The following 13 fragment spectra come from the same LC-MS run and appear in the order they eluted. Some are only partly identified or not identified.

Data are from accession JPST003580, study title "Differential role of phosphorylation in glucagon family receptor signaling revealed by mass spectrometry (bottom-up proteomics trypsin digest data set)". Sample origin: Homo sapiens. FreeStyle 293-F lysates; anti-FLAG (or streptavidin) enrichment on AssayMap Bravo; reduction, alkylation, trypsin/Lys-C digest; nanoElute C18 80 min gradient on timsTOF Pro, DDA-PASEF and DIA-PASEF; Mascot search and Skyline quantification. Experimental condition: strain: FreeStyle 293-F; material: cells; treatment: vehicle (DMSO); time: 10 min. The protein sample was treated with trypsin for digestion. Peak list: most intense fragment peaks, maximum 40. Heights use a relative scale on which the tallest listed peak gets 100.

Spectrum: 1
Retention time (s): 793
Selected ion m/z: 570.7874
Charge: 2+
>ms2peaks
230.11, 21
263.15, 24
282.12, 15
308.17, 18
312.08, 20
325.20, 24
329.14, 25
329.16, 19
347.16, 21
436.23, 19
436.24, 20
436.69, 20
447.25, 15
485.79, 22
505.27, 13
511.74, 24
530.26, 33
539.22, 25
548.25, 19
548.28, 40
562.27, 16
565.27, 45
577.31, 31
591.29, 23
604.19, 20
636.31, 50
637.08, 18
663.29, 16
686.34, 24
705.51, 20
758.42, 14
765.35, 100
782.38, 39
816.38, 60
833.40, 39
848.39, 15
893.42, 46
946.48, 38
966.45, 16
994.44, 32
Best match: (cam)-HLQEAEQTK, low / H(cam)LQEAEQTK, very low
Too few site-determining ions to place the modification firmly.
Fragment ions under the best match: 230.11 -> QT internal, 308.17 -> b2, 436.23 -> b3, 505.27 -> y4, 548.25 -> b4-17, 562.27 -> precursor-17(2+), 565.27 -> b4, 636.31 -> b5, 765.35 -> b6, 816.38 -> y7-17, 833.40 -> y7, 893.42 -> b7, 946.48 -> y8, 994.44 -> b8

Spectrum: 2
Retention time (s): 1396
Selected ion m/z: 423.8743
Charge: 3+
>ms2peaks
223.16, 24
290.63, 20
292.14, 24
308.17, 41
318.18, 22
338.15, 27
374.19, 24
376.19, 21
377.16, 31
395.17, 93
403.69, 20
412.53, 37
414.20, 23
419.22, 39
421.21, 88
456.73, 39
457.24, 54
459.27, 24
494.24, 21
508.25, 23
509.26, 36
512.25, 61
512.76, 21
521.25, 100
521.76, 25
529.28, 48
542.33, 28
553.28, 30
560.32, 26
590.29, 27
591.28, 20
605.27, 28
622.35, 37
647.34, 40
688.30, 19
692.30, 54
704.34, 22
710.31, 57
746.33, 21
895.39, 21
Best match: DLEAH(cam)IDSANK, moderate / DLEAHID(cam)SANK, very low
Too few site-determining ions to place the modification firmly.
Fragment ions under the best match: 419.22 -> y4, 421.21 -> y7(2+), 456.73 -> y8(2+), 494.24 -> AH(cam)ID internal, 508.25 -> LEAH(cam) internal, 512.25 -> y9-18(2+), 521.25 -> y9(2+), 605.27 -> b5-18

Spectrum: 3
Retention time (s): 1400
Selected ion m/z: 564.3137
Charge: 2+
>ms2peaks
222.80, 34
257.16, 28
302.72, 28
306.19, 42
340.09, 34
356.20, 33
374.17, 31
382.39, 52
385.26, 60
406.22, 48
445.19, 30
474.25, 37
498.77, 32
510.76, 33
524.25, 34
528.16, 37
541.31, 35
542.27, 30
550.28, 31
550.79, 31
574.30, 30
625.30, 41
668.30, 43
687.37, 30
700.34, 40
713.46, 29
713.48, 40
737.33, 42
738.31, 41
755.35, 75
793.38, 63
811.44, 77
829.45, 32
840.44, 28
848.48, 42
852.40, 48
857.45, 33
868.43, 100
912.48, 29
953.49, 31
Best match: (cam)-NQDRPSLLK, low / NQD(cam)RPSLLK, very low
Too few site-determining ions to place the modification firmly.
Fragment ions under the best match: 668.30 -> b5, 713.46 -> y6, 737.33 -> b6-18, 738.31 -> b6-17, 755.35 -> b6, 868.43 -> b7

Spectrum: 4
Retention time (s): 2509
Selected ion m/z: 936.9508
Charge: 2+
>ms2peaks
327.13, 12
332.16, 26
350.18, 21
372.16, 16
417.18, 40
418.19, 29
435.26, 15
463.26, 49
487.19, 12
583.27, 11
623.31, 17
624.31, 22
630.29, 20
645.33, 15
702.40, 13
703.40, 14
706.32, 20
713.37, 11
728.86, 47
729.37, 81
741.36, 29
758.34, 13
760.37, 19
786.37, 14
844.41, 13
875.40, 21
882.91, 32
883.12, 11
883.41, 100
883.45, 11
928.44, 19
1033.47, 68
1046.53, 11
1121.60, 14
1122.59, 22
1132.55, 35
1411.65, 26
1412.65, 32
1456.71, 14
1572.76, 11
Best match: (cam)-IMDPNIVGSEHYDVAR, very low
Fragment ions: 327.13 -> DPN internal, 417.18 -> b3, 623.31 -> y5, 728.86 -> y13(2+), 729.37 -> y13(2+)+i, 741.36 -> b6, 760.37 -> y6, 786.37 -> y14(2+), 928.44 -> precursor-17(2+), 1033.47 -> y9, 1132.55 -> y10, 1456.71 -> y13

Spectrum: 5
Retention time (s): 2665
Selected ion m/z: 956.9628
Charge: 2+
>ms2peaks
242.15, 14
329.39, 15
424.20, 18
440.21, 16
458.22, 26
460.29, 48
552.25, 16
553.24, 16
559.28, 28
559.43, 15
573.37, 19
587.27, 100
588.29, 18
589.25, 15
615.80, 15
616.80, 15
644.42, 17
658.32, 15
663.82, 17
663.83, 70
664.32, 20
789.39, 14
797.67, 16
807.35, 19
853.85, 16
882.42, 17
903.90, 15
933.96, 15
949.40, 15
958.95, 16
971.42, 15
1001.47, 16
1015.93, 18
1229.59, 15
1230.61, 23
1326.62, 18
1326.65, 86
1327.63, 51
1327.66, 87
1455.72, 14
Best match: (cam)-LASEEPPDDEEALATIR, very low
Fragment ions: 242.15 -> b2, 440.21 -> b4-18, 458.22 -> b4, 460.29 -> y4, 573.37 -> y5, 587.27 -> b5, 644.42 -> y6, 663.83 -> y12(2+), 1229.59 -> y11, 1326.65 -> y12, 1327.66 -> y12+i

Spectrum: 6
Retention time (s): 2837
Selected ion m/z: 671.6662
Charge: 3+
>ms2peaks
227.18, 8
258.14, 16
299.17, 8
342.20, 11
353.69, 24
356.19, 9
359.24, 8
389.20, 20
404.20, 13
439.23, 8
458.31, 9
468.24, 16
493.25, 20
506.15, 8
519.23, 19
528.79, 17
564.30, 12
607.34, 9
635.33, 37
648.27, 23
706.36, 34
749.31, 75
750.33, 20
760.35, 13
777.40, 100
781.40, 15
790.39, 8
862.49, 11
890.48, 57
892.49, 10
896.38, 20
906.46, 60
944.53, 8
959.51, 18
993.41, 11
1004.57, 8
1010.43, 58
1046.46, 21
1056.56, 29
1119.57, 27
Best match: (cam)-VQAHAAAALINFTEDC(cam)PK, moderate / VQAH(cam)AAAALINFTEDC(cam)PK, very low
Too few site-determining ions to place the modification firmly.
Fragment ions under the best match: 227.18 -> LI internal, 353.69 -> b7(2+), 356.19 -> b3, 389.20 -> b8(2+), 404.20 -> y3, 493.25 -> b4, 519.23 -> y4, 564.30 -> b5, 635.33 -> b6, 648.27 -> y5, 706.36 -> b7, 749.31 -> y6, 777.40 -> b8, 862.49 -> a9, 890.48 -> b9, 896.38 -> y7, 1010.43 -> y8

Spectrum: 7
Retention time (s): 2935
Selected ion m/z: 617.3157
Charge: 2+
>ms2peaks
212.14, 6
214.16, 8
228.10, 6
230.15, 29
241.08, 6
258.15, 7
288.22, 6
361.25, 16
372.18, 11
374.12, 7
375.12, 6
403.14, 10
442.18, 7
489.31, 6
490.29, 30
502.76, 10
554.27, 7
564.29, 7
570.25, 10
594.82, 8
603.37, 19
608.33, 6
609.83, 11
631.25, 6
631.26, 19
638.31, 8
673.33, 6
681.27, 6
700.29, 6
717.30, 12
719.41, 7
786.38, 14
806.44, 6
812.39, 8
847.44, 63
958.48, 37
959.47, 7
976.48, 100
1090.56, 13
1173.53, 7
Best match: (cam)-SLEEDLETLK, moderate
Fragment ions: 230.15 -> a2, 258.15 -> b2, 361.25 -> y3, 372.18 -> LEE internal, 374.12 -> EED internal, 490.29 -> y4, 603.37 -> y5, 631.26 -> b5, 847.44 -> y7, 958.48 -> y8-18, 959.47 -> y8-17, 976.48 -> y8

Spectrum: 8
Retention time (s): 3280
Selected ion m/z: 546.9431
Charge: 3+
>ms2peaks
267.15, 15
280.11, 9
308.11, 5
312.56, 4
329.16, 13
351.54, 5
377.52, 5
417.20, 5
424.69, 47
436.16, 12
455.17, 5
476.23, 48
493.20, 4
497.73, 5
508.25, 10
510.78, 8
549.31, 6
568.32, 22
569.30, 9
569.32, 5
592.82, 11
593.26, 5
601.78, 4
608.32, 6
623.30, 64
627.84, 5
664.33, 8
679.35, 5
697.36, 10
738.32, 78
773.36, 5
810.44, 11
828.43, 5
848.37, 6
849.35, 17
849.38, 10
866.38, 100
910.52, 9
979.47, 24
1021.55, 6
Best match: FFC(cam)FQVLEH(cam)QVK, very low
Fragment ions: 267.15 -> a2, 455.17 -> b3, 510.78 -> y8-17(2+), 568.32 -> y4, 592.82 -> y9(2+), 664.33 -> y10-17(2+), 679.35 -> y5-18, 697.36 -> y5, 810.44 -> y6

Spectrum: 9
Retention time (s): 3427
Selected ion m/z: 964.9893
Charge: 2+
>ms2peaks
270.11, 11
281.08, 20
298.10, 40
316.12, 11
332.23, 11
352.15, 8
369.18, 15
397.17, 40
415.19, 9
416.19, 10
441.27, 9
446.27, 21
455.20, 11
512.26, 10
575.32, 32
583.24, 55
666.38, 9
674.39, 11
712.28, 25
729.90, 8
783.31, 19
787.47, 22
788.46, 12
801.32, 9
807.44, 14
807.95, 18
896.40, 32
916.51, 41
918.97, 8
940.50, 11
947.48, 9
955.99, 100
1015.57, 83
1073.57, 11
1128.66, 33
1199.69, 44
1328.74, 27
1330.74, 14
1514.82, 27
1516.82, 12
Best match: EE(cam)VGEEAIVELVENGKK, very low / E(cam)EVGEEAIVELVENGKK, very low / (cam)-EEVGEEAIVELVENGKK, very low
Too few site-determining ions to place the modification firmly.
Fragment ions under the best match: 298.10 -> b2-18, 316.12 -> b2, 332.23 -> y3, 397.17 -> b3-18, 415.19 -> b3, 441.27 -> VELV internal, 446.27 -> y4, 575.32 -> y5, 583.24 -> b5-18, 674.39 -> y6, 712.28 -> b6-18, 783.31 -> b7-18, 787.47 -> y7, 801.32 -> b7, 807.44 -> y15(2+), 807.95 -> y15(2+)+i, 896.40 -> b8-18, 916.51 -> y8, 955.99 -> precursor-18(2+), 1015.57 -> y9, 1128.66 -> y10, 1199.69 -> y11, 1328.74 -> y12, 1514.82 -> y14

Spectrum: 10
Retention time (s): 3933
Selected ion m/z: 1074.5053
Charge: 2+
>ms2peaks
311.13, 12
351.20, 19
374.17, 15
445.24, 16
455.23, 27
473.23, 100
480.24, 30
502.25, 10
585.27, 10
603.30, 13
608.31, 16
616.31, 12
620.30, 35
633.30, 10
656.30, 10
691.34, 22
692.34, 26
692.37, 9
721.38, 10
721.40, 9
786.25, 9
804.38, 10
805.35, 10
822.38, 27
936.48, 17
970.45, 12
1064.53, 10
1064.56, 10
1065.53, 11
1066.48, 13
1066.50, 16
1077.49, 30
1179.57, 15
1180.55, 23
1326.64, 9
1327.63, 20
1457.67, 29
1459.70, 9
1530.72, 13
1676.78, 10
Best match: ATSNVFAMFDQSQIQE(cam)FK, moderate / ATSNVFAMFDQSQIQEFK(cam), very low
Too few site-determining ions to place the modification firmly.
Fragment ions under the best match: 374.17 -> b4, 445.24 -> a5, 455.23 -> b5-18, 473.23 -> b5, 480.24 -> y3, 608.31 -> y4, 620.30 -> b6, 691.34 -> b7, 721.38 -> y5, 804.38 -> b8-18, 805.35 -> b8-17, 822.38 -> b8, 936.48 -> y7, 1064.53 -> y8, 1065.53 -> y8+i, 1066.48 -> b10-18, 1179.57 -> y9, 1326.64 -> y10, 1457.67 -> y11

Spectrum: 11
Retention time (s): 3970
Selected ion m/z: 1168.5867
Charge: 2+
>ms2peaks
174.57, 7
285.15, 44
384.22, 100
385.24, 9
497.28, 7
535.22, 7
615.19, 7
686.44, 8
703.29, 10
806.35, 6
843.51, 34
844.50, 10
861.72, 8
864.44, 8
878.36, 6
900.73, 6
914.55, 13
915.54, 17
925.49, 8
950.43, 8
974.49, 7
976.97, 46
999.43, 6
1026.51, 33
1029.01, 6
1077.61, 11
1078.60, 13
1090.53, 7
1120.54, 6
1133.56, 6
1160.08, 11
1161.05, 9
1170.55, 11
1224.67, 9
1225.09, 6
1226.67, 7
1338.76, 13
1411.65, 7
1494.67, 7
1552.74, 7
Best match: (cam)-VQVPNC(cam)DEIFYAGTGNLLLR, low
Fragment ions: 285.15 -> b2, 384.22 -> b3, 843.51 -> y8, 914.55 -> y9, 976.97 -> y17(2+), 999.43 -> b8, 1026.51 -> y18(2+), 1077.61 -> y10, 1090.53 -> y19(2+), 1160.08 -> precursor-17(2+), 1224.67 -> y11

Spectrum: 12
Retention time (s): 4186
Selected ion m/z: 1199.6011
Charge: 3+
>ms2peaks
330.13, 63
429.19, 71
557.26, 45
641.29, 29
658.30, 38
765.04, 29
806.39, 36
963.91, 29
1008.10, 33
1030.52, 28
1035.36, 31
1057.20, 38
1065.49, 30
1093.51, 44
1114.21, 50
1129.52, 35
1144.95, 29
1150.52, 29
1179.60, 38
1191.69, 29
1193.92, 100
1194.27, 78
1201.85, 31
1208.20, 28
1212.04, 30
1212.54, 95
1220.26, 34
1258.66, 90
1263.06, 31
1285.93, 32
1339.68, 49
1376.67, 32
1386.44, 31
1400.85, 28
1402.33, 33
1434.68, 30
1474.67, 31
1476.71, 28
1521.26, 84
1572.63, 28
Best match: EEAVQTFNYLC(cam)DLIESNH(cam)PIVLGPNNTNLPK, very low / EEAVQTFNYLC(cam)D(cam)LIESNHPIVLGPNNTNLPK, very low / EEAVQTFNYLC(cam)DLIE(cam)SNHPIVLGPNNTNLPK, very low
Too few site-determining ions to place the modification firmly.
Fragment ions under the best match: 330.13 -> b3, 429.19 -> b4, 557.26 -> b5, 658.30 -> b6, 1150.52 -> b19-18(2+), 1193.92 -> precursor-17(3+), 1339.68 -> y23(2+)

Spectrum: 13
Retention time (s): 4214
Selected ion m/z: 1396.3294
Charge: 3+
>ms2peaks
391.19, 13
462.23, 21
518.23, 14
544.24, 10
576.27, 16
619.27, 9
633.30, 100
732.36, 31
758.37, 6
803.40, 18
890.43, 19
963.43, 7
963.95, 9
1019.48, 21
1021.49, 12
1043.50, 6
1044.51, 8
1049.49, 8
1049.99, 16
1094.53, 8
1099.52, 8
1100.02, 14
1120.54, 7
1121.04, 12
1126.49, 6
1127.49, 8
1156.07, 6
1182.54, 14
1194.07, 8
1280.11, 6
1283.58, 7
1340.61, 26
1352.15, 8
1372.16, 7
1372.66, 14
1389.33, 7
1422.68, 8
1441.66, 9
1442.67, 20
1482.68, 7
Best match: M(ox)NLQTLRGYYNQSEASSHTLQWMIGC(cam)DLGSDGRLLR, very low / (cam)-STWKMC(cam)ISSTGNAGQVPAVGGIKFFSDHMADTTTELER, very low / STWKMC(cam)ISSTGNAGQVPAVGGIKFFSDHMAD(cam)TTTELER, very low / STWKMC(cam)ISSTGNAGQVPAVGGIKFFSDHMADTTTE(cam)LER, very low
Fragment ions under the best match: 1156.07 -> b20(2+)